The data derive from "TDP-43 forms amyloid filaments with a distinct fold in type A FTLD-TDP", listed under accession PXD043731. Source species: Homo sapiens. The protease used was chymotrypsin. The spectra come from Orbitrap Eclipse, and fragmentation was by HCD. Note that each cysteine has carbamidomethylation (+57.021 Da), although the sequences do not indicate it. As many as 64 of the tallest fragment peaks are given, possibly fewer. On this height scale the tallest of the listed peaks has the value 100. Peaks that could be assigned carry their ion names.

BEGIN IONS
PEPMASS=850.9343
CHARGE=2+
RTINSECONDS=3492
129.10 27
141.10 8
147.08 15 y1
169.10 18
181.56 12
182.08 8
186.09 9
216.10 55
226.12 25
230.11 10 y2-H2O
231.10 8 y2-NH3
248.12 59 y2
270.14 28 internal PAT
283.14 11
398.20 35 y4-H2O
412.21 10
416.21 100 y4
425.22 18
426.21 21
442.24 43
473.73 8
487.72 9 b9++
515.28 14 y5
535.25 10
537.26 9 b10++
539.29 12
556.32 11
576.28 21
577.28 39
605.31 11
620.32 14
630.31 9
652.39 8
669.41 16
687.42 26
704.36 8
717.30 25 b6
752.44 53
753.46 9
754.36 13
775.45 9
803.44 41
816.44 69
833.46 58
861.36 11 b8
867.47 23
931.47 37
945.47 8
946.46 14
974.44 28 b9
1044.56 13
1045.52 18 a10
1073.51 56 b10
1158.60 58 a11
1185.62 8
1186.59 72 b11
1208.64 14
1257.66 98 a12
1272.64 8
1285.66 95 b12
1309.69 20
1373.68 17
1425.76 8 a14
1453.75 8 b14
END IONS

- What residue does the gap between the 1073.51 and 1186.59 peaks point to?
  Gap: 113.08 | Match: leucine or isoleucine (L/I) | Residue mass: 113.08

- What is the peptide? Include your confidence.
  VCGREDGSIVIVPATQ
Confidence in the match: 0.99
Competing matches: none close

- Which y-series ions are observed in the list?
  y1, y2, y4 and y5.

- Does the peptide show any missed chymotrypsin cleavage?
  Missed cleavages: none.

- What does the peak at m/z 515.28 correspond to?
  m/z 515.28: y5, the last 5 residues (VPATQ), charge 1+.

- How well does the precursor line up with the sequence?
  Theoretical m/z 850.9354; mass error -1.3 ppm.